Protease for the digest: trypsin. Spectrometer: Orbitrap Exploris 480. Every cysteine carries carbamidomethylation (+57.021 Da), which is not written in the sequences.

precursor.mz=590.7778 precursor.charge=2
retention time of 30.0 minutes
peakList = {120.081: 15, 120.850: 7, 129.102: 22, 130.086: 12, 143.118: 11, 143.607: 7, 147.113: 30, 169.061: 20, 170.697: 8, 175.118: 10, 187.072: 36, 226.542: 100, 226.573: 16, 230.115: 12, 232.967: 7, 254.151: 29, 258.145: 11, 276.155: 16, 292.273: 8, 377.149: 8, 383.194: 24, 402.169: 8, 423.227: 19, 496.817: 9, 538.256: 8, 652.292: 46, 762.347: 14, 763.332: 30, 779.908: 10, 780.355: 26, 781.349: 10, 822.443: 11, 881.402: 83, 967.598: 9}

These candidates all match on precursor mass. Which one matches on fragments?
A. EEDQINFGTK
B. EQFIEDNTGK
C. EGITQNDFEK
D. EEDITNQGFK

It is C, EGITQNDFEK. Totals of matched b and y ions: 1 for A, 1 for B, 8 for C and 1 for D.

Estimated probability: 99%
Fragment assignments: 881.402 [y7], 652.292 [y5], 187.072 [b2], 763.332 [y6-17], 147.113 [y1], 780.355 [y6], 383.194 [b4-18], 129.102 [y1-18], 169.061 [b2-18], 423.227 [y3], 276.155 [y2], 120.081 [imm F], 762.347 [y6-18], 130.086 [y1-17], 230.115 [internal-TQ], 258.145 [y2-18], 538.256 [y4], 377.149 [internal-NDF]